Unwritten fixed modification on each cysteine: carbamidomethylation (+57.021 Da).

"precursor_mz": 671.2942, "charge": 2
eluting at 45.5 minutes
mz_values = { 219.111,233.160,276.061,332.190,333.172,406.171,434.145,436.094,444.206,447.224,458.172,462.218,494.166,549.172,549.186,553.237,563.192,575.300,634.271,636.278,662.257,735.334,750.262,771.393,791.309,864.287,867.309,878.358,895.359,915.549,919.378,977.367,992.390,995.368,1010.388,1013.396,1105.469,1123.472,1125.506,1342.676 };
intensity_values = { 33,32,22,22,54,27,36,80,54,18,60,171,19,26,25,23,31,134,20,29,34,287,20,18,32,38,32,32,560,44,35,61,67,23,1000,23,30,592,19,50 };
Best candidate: AFLDCCIEGEK - 99%
Elemental formula: C56H88N14O20S2
Error: -0.2 ppm
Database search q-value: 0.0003
Residues whose order the peaks leave open: A1-F2, G9-K11
Interpreted peaks:
b2: 219.111
y3: 333.172
DCC internal: 436.094
y4-H2O: 444.206
b4: 447.224
y4: 462.218
y9-H2O²⁺: 553.237
CCIE internal: 563.192
y5: 575.300
y6: 735.334
y7: 895.359
y8-H2O: 992.390
y8: 1010.388
y9-H2O: 1105.469
y9: 1123.472

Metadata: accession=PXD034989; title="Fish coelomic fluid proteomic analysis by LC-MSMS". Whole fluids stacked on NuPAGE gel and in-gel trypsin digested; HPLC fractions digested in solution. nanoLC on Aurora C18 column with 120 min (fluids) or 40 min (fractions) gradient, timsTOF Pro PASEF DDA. Enzyme used for proteolysis: trypsin. The instrument used was timsTOF Pro.